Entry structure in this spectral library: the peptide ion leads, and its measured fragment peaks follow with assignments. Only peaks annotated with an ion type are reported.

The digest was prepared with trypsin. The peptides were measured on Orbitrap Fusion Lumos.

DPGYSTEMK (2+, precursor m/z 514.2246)
104.052: 54 [M immonium]
129.102: 177 [y1-H2O]
130.086: 53 [y1-NH3]
136.075: 113 [Y immonium]
147.113: 178 [y1]
155.081: 108 [int(PG)]
185.092: 568 [a2]
213.087: 335 [b2]
252.097: 105 [b3-H2O]
270.108: 272 [b3]
278.152: 366 [y2]
389.183: 50 [y3-H2O]
405.176: 120 [int(PGYS)]
407.195: 75 [y3]
508.241: 158 [y4]
520.205: 62 [b5]
577.266: 45 [y5-H2O]
595.274: 625 [y5]
758.339: 298 [y6]
815.356: 1000 [y7]
912.413: 649 [y8]
Assignment confidence: secure, 99%

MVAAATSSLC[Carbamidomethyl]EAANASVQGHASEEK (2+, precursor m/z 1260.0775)
203.121: 350 [a2]
302.153: 1000 [b3]
373.190: 602 [b4]
444.225: 408 [b5]
492.227: 392 [y4]
563.267: 490 [y5]
700.335: 513 [y6]
757.347: 953 [y7]
885.399: 459 [y8]
1071.513: 576 [y10]
1142.535: 355 [y11]
1256.601: 399 [y12]
1327.629: 308 [y13]
Assignment confidence: secure, 99%

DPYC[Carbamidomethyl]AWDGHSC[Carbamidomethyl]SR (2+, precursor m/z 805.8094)
133.042: 56 [C(cam) immonium]
136.075: 535 [Y immonium]
175.118: 58 [y1]
185.092: 275 [a2]
204.080: 49 [int(C[Carbamidomethyl]A-CO)]
213.086: 289 [b2]
232.075: 77 [int(C[Carbamidomethyl]A)]
233.128: 142 [int(PY-CO)]
261.123: 60 [int(PY)]
324.101: 60 [int(YC[Carbamidomethyl])]
358.140: 126 [b3-H2O]
376.149: 252 [b3]
421.154: 82 [int(PYC[Carbamidomethyl])]
422.182: 58 [y3]
492.190: 64 [y4-NH3]
502.702: 57 [y8^2+]
509.211: 236 [y4]
536.180: 113 [b4]
607.216: 111 [b5]
646.272: 151 [y5]
686.271: 48 [y6-NH3]
703.292: 1000 [y6]
748.289: 140 [y12^2+]
818.319: 560 [y7]
987.379: 65 [y8-NH3]
1004.398: 758 [y8]
1075.433: 790 [y9]
1217.450: 105 [y10-H2O]
1235.465: 798 [y10]
1398.516: 118 [y11]
Assignment confidence: secure, 99%

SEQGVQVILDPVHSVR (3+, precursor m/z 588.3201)
101.070: 191 [Q immonium]
175.119: 605 [y1]
189.086: 332 [a2]
217.081: 249 [b2]
228.133: 98 [int(VQ)]
285.155: 285 [int(QGV)]
347.702: 204 [y6^2+]
384.223: 119 [int(GVQV)]
402.160: 83 [b4]
405.213: 132 [y7^2+]
498.276: 170 [y4]
694.399: 1000 [y6]
809.429: 306 [y7]
922.510: 508 [y8]
1035.589: 446 [y9]
1244.696: 180 [y11-H2O]
1528.850: 162 [y14-H2O]
Assignment confidence: secure, 99%

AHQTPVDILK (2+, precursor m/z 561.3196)
110.071: 120 [H immonium]
129.102: 214 [y1-H2O]
130.086: 83 [y1-NH3]
147.112: 223 [y1]
181.108: 191 [a2]
209.103: 1000 [b2]
260.196: 130 [y2]
266.125: 67 [int(HQ)]
312.154: 174 [int(PVD)]
319.150: 39 [b3-H2O]
337.162: 222 [b3]
373.282: 85 [y3]
413.203: 50 [int(TPVD)]
438.208: 166 [b4]
488.309: 62 [y4]
525.801: 174 [y9^2+]
552.806: 42 [prec-NH3^2+]
684.428: 342 [y6]
749.351: 213 [b7]
785.473: 258 [y7]
845.417: 43 [b8-NH3]
862.440: 138 [b8]
895.525: 87 [y8-H2O]
896.517: 297 [y8-NH3]
913.534: 280 [y8]
Assignment confidence: secure, 99%

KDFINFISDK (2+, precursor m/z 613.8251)
101.107: 65 [a1]
120.081: 213 [F immonium]
129.102: 690 [y1-H2O]
130.086: 134 [y1-NH3]
147.112: 247 [y1]
226.119: 152 [b2-H2O]
227.102: 100 [b2-NH3]
244.128: 187 [b2]
262.142: 157 [y2]
263.101: 57 [int(DF)]
349.170: 499 [y3]
374.171: 51 [b3-NH3]
375.202: 197 [int(FIN)]
391.198: 93 [b3]
462.255: 190 [y4]
476.289: 74 [a4]
490.227: 58 [int(DFIN)]
504.284: 68 [b4]
522.271: 81 [int(FINF)]
601.297: 90 [b5-NH3]
609.320: 187 [y5]
618.323: 66 [b5]
723.366: 409 [y6]
748.362: 77 [b6-NH3]
765.390: 172 [b6]
836.453: 261 [y7]
878.475: 81 [b7]
965.500: 69 [b8]
983.518: 523 [y8]
1080.523: 127 [b9]
1098.544: 697 [y9]
1226.638: 1000 [prec]
Assignment confidence: secure, 99%